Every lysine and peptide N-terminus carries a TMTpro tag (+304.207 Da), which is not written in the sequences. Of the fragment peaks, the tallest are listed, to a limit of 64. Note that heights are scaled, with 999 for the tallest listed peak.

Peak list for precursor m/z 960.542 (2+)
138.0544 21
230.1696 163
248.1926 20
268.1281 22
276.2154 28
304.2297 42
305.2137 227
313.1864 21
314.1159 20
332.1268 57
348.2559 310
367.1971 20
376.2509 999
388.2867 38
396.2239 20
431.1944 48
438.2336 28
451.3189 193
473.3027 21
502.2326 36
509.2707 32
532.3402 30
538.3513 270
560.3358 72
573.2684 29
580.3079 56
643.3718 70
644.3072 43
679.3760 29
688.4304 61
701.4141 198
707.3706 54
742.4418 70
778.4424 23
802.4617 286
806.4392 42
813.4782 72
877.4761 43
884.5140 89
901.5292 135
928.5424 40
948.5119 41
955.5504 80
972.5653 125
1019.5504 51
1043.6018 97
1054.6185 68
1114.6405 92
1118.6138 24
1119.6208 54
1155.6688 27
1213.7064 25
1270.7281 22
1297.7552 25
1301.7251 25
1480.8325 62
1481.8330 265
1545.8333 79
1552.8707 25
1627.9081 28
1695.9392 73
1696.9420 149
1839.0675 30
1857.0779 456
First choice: APSM[Oxidation]VAAAVTYSK
Probability: 99%
Modifications: oxidation on M4; Elemental formula: C73[13C]14H144N16[15N]4O25S; Monoisotopic mass: 1919.0683 Da; Share of listed intensity explained: 70%; Bond coverage: 12 of 12; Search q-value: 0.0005; Species: Mus musculus; Order taken from the database: none
Interpreted peaks:
138.0544 21 ?
230.1696 163 ?
248.1926 20 ?
268.1281 22 ?
276.2154 28 ?
304.2297 42 ?
305.2137 227 cleaved tag
313.1864 21 int(VAAA)
314.1159 20 int(PSM[Oxidation]-H2O)
332.1268 57 int(PSM[Oxidation])
348.2559 310 a1+
367.1971 20 ?
376.2509 999 b1+
388.2867 38 ?
396.2239 20 ?
431.1944 48 int(PSM[Oxidation]V)
438.2336 28 ?
451.3189 193 y1+
473.3027 21 b2+
502.2326 36 int(PSM[Oxidation]VA)
509.2707 32 ?
532.3402 30 a3+
538.3513 270 y2+
560.3358 72 b3+
573.2684 29 int(PSM[Oxidation]VAA)
580.3079 56 ?
643.3718 70 b4-CH4SO+
644.3072 43 ?
679.3760 29 a4+
688.4304 61 ?
701.4141 198 y3+
707.3706 54 b4+
742.4418 70 b5-CH4SO+
778.4424 23 a5+
802.4617 286 y4+
806.4392 42 b5+
813.4782 72 b6-CH4SO+
877.4761 43 b6+
884.5140 89 b7-CH4SO+
901.5292 135 y5+
928.5424 40 parent-CH4SO++
948.5119 41 b7+
955.5504 80 b8-CH4SO+
972.5653 125 y6+
1019.5504 51 b8+
1043.6018 97 y7+
1054.6185 68 b9-CH4SO+
1114.6405 92 y8+
1118.6138 24 b9+
1119.6208 54 ?
1155.6688 27 b10-CH4SO+
1213.7064 25 y9+
1270.7281 22 ?
1297.7552 25 ?
1301.7251 25 ?
1480.8325 62 y12-CH4SO+
1481.8330 265 ?
1545.8333 79 ?
1552.8707 25 ?
1627.9081 28 ?
1695.9392 73 ?
1696.9420 149 ?
1839.0675 30 ?
1857.0779 456 ?

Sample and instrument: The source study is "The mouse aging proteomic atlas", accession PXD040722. Sample from Mus musculus. Experimental condition: strain: C57BL/6J; genotype: wild type; mixed in run: ages 6, 15, 24 and 30 months. The digesting enzyme was trypsin. MS/MS acquired on Orbitrap Fusion Lumos.